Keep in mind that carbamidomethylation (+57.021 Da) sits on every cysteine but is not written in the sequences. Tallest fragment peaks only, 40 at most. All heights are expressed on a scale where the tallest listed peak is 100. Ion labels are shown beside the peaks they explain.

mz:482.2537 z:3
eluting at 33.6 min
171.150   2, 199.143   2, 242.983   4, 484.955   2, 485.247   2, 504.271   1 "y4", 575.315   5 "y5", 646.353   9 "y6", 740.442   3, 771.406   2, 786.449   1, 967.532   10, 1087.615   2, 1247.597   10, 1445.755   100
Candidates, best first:
#1 RNDKDGIAATVER: 0.90
Calculated mass: 1443.7430 Da; Precursor mass error: -2.6 ppm; Bonds covered: 3 of 12; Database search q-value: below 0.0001; Protein's organism: Pseudomonas fluorescens; Residues the ladder does not order: R1-I7, T10-R13

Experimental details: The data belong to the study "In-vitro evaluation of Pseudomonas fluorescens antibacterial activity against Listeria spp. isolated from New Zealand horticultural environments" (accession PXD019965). Origin (species): Pseudomonas fluorescens. Recorded for this sample: material: cells; medium: BHI broth; time: 24 h growth; extract: whole-cell lysate, tryptic digest. Digestion of the proteins employed trypsin. Acquisition was done on TripleTOF 6600.